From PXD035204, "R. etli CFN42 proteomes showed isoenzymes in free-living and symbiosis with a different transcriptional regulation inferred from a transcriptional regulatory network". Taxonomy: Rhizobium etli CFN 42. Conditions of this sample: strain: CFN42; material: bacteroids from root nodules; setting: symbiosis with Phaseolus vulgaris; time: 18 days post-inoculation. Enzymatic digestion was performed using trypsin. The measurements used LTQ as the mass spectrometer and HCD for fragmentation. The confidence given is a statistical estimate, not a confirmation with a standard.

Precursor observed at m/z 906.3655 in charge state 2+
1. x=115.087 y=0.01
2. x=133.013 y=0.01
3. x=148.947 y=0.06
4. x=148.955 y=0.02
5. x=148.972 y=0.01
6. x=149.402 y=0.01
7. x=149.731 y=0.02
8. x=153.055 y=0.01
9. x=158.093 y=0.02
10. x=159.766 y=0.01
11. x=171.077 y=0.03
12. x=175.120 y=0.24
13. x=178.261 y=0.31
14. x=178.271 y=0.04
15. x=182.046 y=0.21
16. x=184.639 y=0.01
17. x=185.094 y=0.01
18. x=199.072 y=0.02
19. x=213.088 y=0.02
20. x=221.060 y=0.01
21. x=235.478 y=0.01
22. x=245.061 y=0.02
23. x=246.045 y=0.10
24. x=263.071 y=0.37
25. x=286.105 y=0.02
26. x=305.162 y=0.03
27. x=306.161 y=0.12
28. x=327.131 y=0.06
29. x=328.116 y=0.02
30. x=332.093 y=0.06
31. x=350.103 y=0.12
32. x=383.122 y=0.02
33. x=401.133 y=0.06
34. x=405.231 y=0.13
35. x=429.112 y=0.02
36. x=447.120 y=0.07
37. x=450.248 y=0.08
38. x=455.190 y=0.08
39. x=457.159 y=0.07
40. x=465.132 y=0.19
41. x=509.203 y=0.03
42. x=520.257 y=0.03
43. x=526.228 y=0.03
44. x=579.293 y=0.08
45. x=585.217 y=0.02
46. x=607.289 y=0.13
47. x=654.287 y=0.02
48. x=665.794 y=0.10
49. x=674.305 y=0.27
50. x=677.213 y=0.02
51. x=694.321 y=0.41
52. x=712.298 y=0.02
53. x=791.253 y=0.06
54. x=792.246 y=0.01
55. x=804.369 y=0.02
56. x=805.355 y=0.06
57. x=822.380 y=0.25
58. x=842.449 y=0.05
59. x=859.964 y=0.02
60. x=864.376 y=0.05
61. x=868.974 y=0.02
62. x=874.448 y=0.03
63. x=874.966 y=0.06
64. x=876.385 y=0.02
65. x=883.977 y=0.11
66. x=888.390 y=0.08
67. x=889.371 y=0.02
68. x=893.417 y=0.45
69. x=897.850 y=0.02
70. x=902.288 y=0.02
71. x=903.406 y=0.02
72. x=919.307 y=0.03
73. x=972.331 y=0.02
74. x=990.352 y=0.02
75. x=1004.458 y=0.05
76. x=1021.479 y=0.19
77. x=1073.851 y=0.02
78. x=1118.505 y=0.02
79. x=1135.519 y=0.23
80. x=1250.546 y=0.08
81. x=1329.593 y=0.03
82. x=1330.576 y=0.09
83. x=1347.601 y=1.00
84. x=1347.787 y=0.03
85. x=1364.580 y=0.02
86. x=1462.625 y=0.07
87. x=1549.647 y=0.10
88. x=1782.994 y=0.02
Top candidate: DM(ox)SDPDNQAQSSDVMR
Confidence: almost certain, 99%
Mods: oxidation on M2
Monoisotopic mass: 1810.7098 Da
Explained intensity: 75%
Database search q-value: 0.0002
Protein: GTPase HflX (hflX, Q2K8U5)
Protein positions: 290-305
Precursor neutral mass: 1810.716 Da
Order not fixed by the main ion series: D1-M2
Identified fragments: 158.093: y1-NH3 | 175.120: y1 | 185.094: internal DP-CO | 199.072: b2-CH4SO | 213.088: internal DP | 245.061: b2-H2O | 263.071: b2 | 286.105: b3-CH4SO | 306.161: y2 | 327.131: internal PDN | 328.116: internal DPD | 332.093: b3-H2O | 350.103: b3 | 401.133: b4-CH4SO | 405.231: y3 | 447.120: b4-H2O | 455.190: internal PDNQ | 465.132: b4 | 520.257: y4 | 526.228: internal PDNQA | 607.289: y5 | 654.287: internal PDNQAQ | 665.794: y12-NH3^2+ | 674.305: y12^2+ | 677.213: b6 | 694.321: y6 | 791.253: b7 | 804.369: y7-H2O | 805.355: y7-NH3 | 822.380: y7 | 876.385: y8-NH3 | 893.417: y8 | 897.850: parent-NH3^2+ | 902.288: b8-NH3 | 919.307: b8 | 972.331: b9-H2O | 990.352: b9 | 1004.458: y9-NH3 | 1021.479: y9 | 1135.519: y10 | 1250.546: y11 | 1329.593: y12-H2O | 1330.576: y12-NH3 | 1347.601: y12 | 1462.625: y13 | 1549.647: y14